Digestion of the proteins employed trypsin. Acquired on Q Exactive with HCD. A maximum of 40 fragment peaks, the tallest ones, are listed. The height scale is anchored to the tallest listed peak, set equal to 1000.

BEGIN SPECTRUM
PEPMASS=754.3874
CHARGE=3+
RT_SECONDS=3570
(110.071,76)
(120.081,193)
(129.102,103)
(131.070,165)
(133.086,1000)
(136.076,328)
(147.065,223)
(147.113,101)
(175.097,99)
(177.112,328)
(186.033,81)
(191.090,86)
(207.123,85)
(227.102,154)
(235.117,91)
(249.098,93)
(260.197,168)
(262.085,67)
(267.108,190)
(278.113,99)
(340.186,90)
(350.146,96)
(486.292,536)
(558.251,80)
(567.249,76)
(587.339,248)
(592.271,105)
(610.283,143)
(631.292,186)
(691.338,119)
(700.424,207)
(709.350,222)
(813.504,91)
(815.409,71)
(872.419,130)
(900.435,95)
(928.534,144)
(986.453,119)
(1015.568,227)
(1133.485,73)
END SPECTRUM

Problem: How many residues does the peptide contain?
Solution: 19 residues long.

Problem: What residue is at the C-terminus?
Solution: K, lysine.

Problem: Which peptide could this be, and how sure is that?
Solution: {"EHTLEVYNM[Oxidation]LSDLITPEIK": 0.99}

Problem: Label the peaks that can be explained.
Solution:
* 147.113 = y1 +K
* 260.197 = y2 +I
* 486.292 = y4 +PE
* 587.339 = y5 +T
* 700.424 = y6 +I
* 813.504 = y7 +L
* 928.534 = y8 +D
* 1015.568 = y9 +S
* 267.108 = b2 +EH
* 610.283 = b5 +TLE
* 709.350 = b6 +V
* 872.419 = b7 +Y
* 986.453 = b8 +N
* 1133.485 = b9 +M[Oxidation]
* 567.249 = b9^2
* 129.102 = y1-H2O
* 249.098 = b2-H2O
* 350.146 = b3-H2O
* 592.271 = b5-H2O
* 691.338 = b6-H2O
* 227.102 = internal-PE
* 262.085 = internal-NM[Oxidation]
* 278.113 = internal-YN
* 340.186 = internal-PEI
* 110.071 = imm H
* 136.076 = imm Y